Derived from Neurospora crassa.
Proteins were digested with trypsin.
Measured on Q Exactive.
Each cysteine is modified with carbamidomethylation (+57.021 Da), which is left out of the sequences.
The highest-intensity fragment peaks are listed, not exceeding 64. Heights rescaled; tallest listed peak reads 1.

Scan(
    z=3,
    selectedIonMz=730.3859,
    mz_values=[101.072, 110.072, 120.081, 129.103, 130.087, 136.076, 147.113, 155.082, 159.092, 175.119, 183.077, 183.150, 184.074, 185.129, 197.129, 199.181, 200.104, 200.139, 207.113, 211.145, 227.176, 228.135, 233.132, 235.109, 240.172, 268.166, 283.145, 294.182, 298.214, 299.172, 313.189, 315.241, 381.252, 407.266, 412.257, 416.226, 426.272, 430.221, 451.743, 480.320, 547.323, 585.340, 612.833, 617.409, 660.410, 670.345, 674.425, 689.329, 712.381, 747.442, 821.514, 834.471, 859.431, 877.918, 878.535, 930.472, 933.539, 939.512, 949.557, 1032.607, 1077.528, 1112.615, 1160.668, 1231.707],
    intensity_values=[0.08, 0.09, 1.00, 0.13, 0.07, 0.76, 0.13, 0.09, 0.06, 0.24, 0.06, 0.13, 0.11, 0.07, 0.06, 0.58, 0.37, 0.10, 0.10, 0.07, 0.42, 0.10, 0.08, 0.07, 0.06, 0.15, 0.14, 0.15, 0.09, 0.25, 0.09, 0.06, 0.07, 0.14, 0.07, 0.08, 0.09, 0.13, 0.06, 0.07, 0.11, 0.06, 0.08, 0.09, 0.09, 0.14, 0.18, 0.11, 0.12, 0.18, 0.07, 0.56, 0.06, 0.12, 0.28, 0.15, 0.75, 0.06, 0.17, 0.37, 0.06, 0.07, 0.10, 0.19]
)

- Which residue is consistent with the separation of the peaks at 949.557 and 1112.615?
  Here the gap is 163.058, a match for tyrosine (Y) with its residue mass of 163.063.

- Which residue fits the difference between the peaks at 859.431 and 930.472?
  Spacing 71.041 -> alanine (A), residue mass 71.037.

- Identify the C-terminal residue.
  Lysine (K)

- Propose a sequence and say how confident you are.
  M(ox)LKNEGIGAFYAGFGPILFK (confident)

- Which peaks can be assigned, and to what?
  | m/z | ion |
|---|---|
| 120.081 | immonium F |
| 136.076 | immonium Y |
| 299.172 | GIGA internal |
| 674.425 | y6+ |
| 949.557 | y9+ |
| 268.166 | GPI internal |
| 294.182 | y2+ |
| 930.472 | b9+ |
| 407.266 | y3+ |
| 147.113 | y1+ |
| 129.103 | y1-H2O+ |
| 430.221 | b8++ |
| 689.329 | b6+ |
| 228.135 | GIG internal |
| 617.409 | y5+ |
| 233.132 | a2+ |
| 1112.615 | y10+ |
| 130.087 | y1-NH3+ |
| 381.252 | GPIL internal |
| 859.431 | b8+ |
| 197.129 | b2-CH4SO+ |

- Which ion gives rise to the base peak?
  m/z 120.081 is immonium F: the immonium ion of phenylalanine.

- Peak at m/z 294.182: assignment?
  That's y2+ at m/z 294.182, in other words the last 2 residues (FK), charge 1+.

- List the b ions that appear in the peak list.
  b6, b8 and b9.